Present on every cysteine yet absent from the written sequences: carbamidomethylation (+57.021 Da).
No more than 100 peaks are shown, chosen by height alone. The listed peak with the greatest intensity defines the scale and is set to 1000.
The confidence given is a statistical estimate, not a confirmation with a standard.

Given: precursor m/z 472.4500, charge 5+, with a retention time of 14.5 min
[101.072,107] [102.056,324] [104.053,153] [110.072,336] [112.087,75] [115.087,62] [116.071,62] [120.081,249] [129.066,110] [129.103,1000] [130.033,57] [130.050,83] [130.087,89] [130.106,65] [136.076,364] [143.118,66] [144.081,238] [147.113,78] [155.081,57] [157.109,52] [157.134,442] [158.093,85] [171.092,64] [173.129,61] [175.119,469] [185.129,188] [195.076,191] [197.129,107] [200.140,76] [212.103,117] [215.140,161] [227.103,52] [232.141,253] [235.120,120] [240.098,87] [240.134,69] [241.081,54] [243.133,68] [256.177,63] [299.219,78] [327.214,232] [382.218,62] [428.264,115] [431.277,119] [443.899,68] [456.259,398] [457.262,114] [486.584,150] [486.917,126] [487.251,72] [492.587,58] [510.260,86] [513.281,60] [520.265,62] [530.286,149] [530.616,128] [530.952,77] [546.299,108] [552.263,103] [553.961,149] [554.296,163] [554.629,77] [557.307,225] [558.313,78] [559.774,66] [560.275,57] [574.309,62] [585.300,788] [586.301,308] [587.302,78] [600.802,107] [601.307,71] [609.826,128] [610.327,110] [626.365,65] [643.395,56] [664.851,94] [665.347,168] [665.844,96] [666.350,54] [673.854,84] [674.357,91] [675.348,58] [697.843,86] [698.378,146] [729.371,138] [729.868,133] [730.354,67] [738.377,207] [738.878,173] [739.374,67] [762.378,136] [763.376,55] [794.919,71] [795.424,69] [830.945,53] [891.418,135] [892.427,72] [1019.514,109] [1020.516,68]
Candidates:
1. RVAEELALEQAKKESEDQKR with an M+1 precursor (prob. 0.85)
2. something unlisted (prob. 0.15)
Modifications: none; Chemical formula: C98H169N31O36; Matched intensity: 54%; Protein: MICOS complex subunit MIC19 (CHCHD3, Q9NX63); Position in protein: 65-84; Taxon: Homo sapiens
Ion assignments:
ion	m/z
y1	175.119
y3	431.277
y4	546.299
y5	675.348
y6	762.378
y7	891.418
y8	1019.514
y8^2	510.260
y9^2	574.309
y10^2	609.826
y11^2	673.854
y12^2	738.377
y12^3	492.587
y13^2	794.919
y13^3	530.286
y14^3	553.961
b2	256.177
b3	327.214
b4	456.259
b5	585.300
b6	698.378
y1-H2O	157.109
y1-NH3	158.093
y11-H2O^2	664.851
y11-NH3^2	665.347
y12-H2O^2	729.371
b2-NH3^2	120.081
a3	299.219
a4	428.264
a5	557.307
imm. Q	101.072
imm. E	102.056
imm. R-NH3	112.087
b4+i	457.262
y13^3+i	530.616
y13^3+2i	530.952
y14^3+i	554.296
y14^3+2i	554.629
a5+i	558.313
b5+i	586.301
b5+2i	587.302
y10^2+i	610.327
y11-NH3^2+i	665.844
y11-NH3^2+2i	666.350
y11^2+i	674.357
y12-H2O^2+i	729.868
y12^2+i	738.878
y12^2+2i	739.374
y6+i	763.376
y13^2+i	795.424
y7+i	892.427
y8+i	1020.516

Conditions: This one is from Homo sapiens. The protease here was trypsin. These are HCD spectra.